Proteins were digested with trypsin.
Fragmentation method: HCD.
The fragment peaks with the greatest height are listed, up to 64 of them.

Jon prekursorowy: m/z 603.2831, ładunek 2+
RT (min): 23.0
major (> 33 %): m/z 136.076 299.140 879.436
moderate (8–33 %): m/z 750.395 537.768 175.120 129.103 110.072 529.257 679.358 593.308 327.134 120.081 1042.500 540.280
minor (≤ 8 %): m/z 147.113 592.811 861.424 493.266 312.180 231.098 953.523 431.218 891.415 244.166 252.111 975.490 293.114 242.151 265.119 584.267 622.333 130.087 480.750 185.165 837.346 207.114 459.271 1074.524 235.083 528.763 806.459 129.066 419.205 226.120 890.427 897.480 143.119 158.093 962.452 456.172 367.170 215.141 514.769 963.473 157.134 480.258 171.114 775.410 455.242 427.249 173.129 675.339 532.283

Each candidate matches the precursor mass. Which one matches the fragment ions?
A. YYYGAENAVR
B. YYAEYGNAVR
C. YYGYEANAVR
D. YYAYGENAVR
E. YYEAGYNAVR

It's E: YYEAGYNAVR. Matches among the b and y ions: 5 for A, 6 for B, 5 for C, 5 for D and 9 for E.

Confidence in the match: 99%
Assigned peaks: int. AG at 129.066, immonium Y at 136.076, int. AV-CO at 143.119, y1-NH3 at 158.093, int. AV at 171.114, y1 at 175.120, int. YE-CO at 265.119, int. YE at 293.114, a2 at 299.140, b2 at 327.134, y8-H2O(2+) at 431.218, b3 at 456.172, y4 at 459.271, y5 at 622.333, y6 at 679.358, y7 at 750.395, y8-H2O at 861.424, y8 at 879.436, y9 at 1042.500